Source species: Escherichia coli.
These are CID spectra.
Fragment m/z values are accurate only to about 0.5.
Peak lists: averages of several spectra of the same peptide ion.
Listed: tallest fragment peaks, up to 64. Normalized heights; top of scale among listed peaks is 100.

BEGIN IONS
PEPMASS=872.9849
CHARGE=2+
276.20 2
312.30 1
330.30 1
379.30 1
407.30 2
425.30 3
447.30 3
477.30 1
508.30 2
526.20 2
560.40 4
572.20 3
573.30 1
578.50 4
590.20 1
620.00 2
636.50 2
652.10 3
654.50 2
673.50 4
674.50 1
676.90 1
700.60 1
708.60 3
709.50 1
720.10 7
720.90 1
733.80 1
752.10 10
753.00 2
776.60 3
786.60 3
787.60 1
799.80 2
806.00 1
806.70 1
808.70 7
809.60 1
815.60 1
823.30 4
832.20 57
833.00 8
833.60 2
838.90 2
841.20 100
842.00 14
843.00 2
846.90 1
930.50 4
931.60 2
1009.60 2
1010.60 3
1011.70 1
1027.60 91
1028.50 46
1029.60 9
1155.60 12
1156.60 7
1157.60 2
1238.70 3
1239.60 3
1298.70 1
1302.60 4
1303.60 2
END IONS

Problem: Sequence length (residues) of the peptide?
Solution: Number of residues: 16.

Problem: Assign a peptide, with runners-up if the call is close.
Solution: {"EISLM(ox)KPGSLLINASR": 0.99}

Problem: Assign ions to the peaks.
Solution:
- 1027.60: y10
- 1028.50: y10 13C
- 1155.60: y11
- 752.10: y14^2
- 1156.60: y11 13C
- 808.70: y15^2
- 673.50: y6
- 1302.60: y12
- 578.50: y11^2
- 930.50: y9
- 560.40: y5
- 447.30: y4
- 425.30: b4-H2O
- 1010.60: y10-NH3
- 652.10: y12^2
- 572.20: b5-H2O
- 708.60: y13^2
- 786.60: y7
- 1009.60: y10-H2O
- 931.60: y9 13C
- 1303.60: y12 13C
- 573.30: b5-H2O 13C
- 674.50: y6 13C
- 787.60: y7 13C
- 1011.70: y10-NH3 13C

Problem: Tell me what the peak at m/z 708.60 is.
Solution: For m/z 708.60, the assignment is y13^2: the last 13 residues (LMKPGSLLINASR), charge 2+.

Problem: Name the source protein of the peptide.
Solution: D-3-phosphoglycerate dehydrogenase (serA, P0A9T0), residues 225 to 240.